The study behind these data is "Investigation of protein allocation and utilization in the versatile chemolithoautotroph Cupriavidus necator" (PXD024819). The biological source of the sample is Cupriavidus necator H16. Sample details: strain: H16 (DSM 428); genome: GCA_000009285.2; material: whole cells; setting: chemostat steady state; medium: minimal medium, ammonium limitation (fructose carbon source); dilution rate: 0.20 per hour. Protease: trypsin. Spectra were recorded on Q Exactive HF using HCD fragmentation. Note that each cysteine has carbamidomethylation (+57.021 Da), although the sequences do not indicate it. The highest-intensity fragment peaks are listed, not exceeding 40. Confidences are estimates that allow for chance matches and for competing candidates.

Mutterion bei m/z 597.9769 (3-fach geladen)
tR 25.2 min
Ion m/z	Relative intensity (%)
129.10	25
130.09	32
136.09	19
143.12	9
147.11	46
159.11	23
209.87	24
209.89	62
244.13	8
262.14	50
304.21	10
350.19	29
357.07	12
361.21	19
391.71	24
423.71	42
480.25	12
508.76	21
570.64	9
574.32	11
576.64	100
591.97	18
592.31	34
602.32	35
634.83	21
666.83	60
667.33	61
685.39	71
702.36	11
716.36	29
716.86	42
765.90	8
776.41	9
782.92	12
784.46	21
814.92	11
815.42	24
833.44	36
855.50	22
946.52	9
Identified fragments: 147.11 (y1 +K) | 262.14 (y2 +D) | 361.21 (y3 +V) | 574.32 (y6 +GGV) | 776.41 (y8 +TT) | 833.44 (y9 +G) | 946.52 (y10 +L) | 814.92 (y16 2+) | 602.32 (b5) | 350.19 (b6 2+ +P) | 423.71 (b7 2+ +M[+15.9949]) | 480.25 (b8 2+ +L) | 508.76 (b9 2+ +G) | 666.83 (b13 2+) | 716.36 (b14 2+ +V) | 765.90 (b15 2+ +V) | 129.10 (y1-H2O) | 130.09 (y1-NH3) | 244.13 (y2-H2O) | 815.42 (y9-H2O) | 782.92 (y16-CH4SO 2+) | 136.09 (a1) | 576.64 (precursor-CH4SO 3+) | 591.97 (precursor-H2O 3+) | 592.31 (precursor-NH3 3+) | 667.33 (b13 2+ M+1) | 716.86 (b14 2+ M+1)
Peptide: [+26.0157]-HARPNPM[+15.9949]LGTTGGVVDK
Assignment confidence: 65%
Other contenders: something unlisted, probability 35%